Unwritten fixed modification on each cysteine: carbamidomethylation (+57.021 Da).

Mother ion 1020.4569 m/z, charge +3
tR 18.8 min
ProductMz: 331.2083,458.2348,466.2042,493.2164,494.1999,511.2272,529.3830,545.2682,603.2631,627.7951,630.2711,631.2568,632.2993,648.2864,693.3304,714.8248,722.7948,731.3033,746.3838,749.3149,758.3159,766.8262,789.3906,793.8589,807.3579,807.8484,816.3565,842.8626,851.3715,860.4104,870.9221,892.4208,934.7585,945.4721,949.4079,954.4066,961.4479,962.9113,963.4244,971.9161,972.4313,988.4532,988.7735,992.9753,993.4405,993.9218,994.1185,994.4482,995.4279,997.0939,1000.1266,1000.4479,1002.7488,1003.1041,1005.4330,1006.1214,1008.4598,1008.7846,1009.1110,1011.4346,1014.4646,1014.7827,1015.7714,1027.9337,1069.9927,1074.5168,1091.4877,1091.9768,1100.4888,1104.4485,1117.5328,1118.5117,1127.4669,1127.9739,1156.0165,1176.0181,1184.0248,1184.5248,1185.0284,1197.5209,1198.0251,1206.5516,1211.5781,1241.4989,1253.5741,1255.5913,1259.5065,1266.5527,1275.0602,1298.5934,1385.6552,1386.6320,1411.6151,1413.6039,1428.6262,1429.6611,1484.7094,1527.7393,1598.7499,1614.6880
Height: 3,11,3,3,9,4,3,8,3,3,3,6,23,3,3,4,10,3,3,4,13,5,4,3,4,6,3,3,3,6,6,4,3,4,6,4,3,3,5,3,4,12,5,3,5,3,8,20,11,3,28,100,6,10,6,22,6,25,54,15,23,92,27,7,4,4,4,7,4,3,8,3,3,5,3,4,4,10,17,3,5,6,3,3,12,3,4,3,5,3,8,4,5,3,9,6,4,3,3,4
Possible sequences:
1. QSGTHHTESSSHGQAVSSHEQAR(+0.98)SSPGER 90%
PTMs: citrullination on R23; Theoretical neutral mass: 3058.3473 Da; Precursor error: +0.5 ppm; Matched intensity: 41%; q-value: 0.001; Protein: Filaggrin (FLG, P20930); Residues: 1328-1356; Observed mass: 3058.349 Da; Stretches of unproven order: Q1-H5, S9-H12, G13-Q14, E20-Q21, P26-R29
Fragment assignments:
458.2348	y(4)
466.2042	int. HEQA
493.2164	b(5)-H2O
494.1999	b(5)-NH3
511.2272	b(5)
545.2682	y(5)
627.7951	y(11)++
630.2711	b(6)-H2O
631.2568	b(6)-NH3
632.2993	y(6)
648.2864	b(6)
714.8248	y(13)++
722.7948	b(14)-NH3++
731.3033	b(14)++
758.3159	b(15)-NH3++
766.8262	b(15)++
789.3906	y(7)
807.3579	b(16)-H2O++
807.8484	b(16)-NH3++
816.3565	b(16)++
851.3715	b(17)-NH3++
860.4104	y(8)
892.4208	y(17)++
962.9113	b(19)-H2O++
963.4244	b(19)-NH3++
971.9161	b(19)++
1014.4646	parent-H2O+++
1014.7827	parent-NH3+++
1027.9337	b(20)-NH3++
1091.4877	y(21)++
1091.9768	b(21)-NH3++
1100.4888	b(21)++
1117.5328	y(10)
1127.4669	b(22)-NH3++
1127.9739	b(22)-NH3++ 13C
1156.0165	y(22)++
1197.5209	y(23)-H2O++
1198.0251	y(23)-NH3++
1206.5516	y(23)++
1259.5065	b(12)-NH3
1266.5527	y(24)-NH3++
1275.0602	y(24)++
1411.6151	y(13)-NH3
1413.6039	y(27)-H2O++
1428.6262	y(13)
1527.7393	y(14)
1598.7499	y(15)
1614.6880	b(16)-NH3

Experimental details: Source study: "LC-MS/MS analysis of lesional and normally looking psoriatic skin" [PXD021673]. Taxon: Homo sapiens. Recorded for this sample: material: healthy skin; clinical group: healthy volunteer. For digestion, trypsin was used. The measurements used Q Exactive as the mass spectrometer and HCD for fragmentation.